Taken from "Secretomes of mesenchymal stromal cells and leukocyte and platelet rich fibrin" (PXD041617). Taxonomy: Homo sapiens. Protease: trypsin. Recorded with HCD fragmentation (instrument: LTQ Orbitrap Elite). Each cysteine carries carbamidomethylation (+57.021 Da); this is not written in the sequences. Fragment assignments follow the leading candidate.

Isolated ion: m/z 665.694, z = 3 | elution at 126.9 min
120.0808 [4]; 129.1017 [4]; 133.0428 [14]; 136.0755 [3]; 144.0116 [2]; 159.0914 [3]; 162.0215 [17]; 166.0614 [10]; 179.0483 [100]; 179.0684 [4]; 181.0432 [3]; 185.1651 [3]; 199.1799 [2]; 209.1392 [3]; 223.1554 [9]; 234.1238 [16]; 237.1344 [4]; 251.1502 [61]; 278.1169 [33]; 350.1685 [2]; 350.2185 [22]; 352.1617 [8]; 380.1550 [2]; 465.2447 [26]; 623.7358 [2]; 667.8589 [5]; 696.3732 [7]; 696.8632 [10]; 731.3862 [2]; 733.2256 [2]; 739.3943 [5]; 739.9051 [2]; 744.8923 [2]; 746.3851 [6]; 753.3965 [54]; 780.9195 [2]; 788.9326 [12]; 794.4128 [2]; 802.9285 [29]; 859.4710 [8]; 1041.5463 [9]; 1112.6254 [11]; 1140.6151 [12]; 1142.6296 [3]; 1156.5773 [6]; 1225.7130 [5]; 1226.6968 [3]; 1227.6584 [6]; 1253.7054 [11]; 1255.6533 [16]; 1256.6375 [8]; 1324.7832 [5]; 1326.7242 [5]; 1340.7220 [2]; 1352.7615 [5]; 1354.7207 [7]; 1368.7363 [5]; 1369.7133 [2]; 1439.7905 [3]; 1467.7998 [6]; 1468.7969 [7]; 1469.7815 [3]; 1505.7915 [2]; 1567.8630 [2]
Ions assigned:
120.0808,imm. F
133.0428,imm. C(cam)
179.0483,y1
209.1392,int HV-28
223.1554,a2
237.1344,int HV
251.1502,b2
278.1169,y2
350.2185,b3
352.1617,int HVD
465.2447,b4
667.8589,b11(2+)
696.3732,b12(2+)
753.3965,b13(2+)
794.4128,b14-17(2+)
802.9285,b14(2+)
859.4710,b15(2+)
1505.7915,b13
Rank 1: LHVDPENFRLLGNVLVC [90%]
Modified residues: only the fixed ones
Calculated monoisotopic mass: 1994.0408 Da
Intensity explained: 60%
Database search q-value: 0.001
Stretches of unproven order: L1-H2, P5-L11